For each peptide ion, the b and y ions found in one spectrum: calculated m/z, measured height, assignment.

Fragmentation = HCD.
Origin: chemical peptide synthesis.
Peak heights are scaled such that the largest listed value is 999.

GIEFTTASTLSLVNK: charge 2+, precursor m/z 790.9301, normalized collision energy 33
<pre>
1) 147.113 ... 339 <y1>
2) 171.113 ... 999 <b2>
3) 261.156 ... 597 <y2>
4) 300.155 ... 649 <b3>
5) 360.224 ... 367 <y3>
6) 447.224 ... 78 <b4>
7) 473.308 ... 242 <y4>
8) 548.271 ... 84 <b5>
9) 560.340 ... 414 <y5>
10) 673.424 ... 211 <y6>
11) 720.356 ... 57 <b7>
12) 774.472 ... 206 <y7>
13) 861.504 ... 650 <y8>
14) 932.541 ... 492 <y9>
15) 1033.589 ... 655 <y10>
16) 1134.636 ... 562 <y11>
17) 1281.705 ... 278 <y12>
18) 1410.747 ... 55 <y13>
</pre>

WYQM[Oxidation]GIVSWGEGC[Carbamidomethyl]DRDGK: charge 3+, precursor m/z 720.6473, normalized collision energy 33
<pre>
1) 147.113 ... 96 <y1>
2) 159.092 ... 999 <Imm-W>
3) 204.134 ... 196 <y2>
4) 238.135 ... 29 <y4++>
5) 350.150 ... 134 <b2>
6) 404.174 ... 70 <y7++>
7) 475.262 ... 161 <y4>
8) 478.208 ... 69 <b3>
9) 497.206 ... 57 <y9++>
10) 682.265 ... 40 <b5>
11) 768.349 ... 41 <y14++>
12) 795.349 ... 85 <b6>
13) 807.341 ... 142 <y7>
14) 894.418 ... 29 <b7>
15) 905.896 ... 38 <y16++>
16) 993.405 ... 231 <y9>
17) 1535.691 ... 29 <y14>
</pre>

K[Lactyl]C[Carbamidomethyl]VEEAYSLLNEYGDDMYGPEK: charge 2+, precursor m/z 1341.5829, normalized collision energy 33
<pre>
1) 147.113 ... 191 <y1>
2) 373.208 ... 411 <y3>
3) 430.230 ... 999 <y4>
4) 593.293 ... 530 <y5>
5) 718.308 ... 105 <b5>
6) 724.333 ... 429 <y6>
7) 839.360 ... 190 <y7>
8) 1011.409 ... 481 <y9>
9) 1174.472 ... 465 <y10>
10) 1303.515 ... 166 <y11>
11) 1417.558 ... 270 <y12>
12) 1530.642 ... 111 <y13>
</pre>

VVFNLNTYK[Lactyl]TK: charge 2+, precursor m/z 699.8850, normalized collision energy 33
<pre>
1) 147.113 ... 786 <y1>
2) 199.144 ... 814 <b2>
3) 248.160 ... 316 <y2>
4) 448.277 ... 239 <y3>
5) 712.388 ... 182 <y5>
6) 826.430 ... 760 <y6>
7) 939.515 ... 305 <y7>
8) 1053.557 ... 550 <y8>
9) 1200.626 ... 999 <y9>
</pre>

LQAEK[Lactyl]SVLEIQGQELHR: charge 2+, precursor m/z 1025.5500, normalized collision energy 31
<pre>
1) 175.119 ... 941 <y1>
2) 242.150 ... 675 <b2>
3) 312.178 ... 428 <y2>
4) 313.187 ... 427 <b3>
5) 425.262 ... 300 <y3>
6) 442.230 ... 307 <b4>
7) 471.269 ... 669 <b8++>
8) 554.305 ... 282 <y4>
9) 642.346 ... 301 <b5>
10) 682.363 ... 201 <y5>
11) 704.881 ... 55 <y12++>
12) 729.378 ... 102 <b6>
13) 739.385 ... 550 <y6>
14) 804.939 ... 45 <y13++>
15) 813.423 ... 74 <b14++>
16) 828.446 ... 171 <b7>
17) 867.443 ... 787 <y7>
18) 869.460 ... 203 <y14++>
19) 869.965 ... 64 <b15++>
20) 904.979 ... 343 <y15++>
21) 941.530 ... 67 <b8>
22) 969.008 ... 51 <y16++>
23) 980.527 ... 495 <y8>
24) 1070.573 ... 174 <b9>
25) 1109.570 ... 746 <y9>
26) 1222.654 ... 999 <y10>
27) 1321.722 ... 415 <y11>
28) 1408.754 ... 775 <y12>
29) 1608.870 ... 185 <y13>
30) 1625.838 ... 15 <b14>
31) 1737.913 ... 72 <y14>
32) 1738.922 ... 40 <b15>
33) 1808.950 ... 165 <y15>
34) 1875.981 ... 37 <b16>
</pre>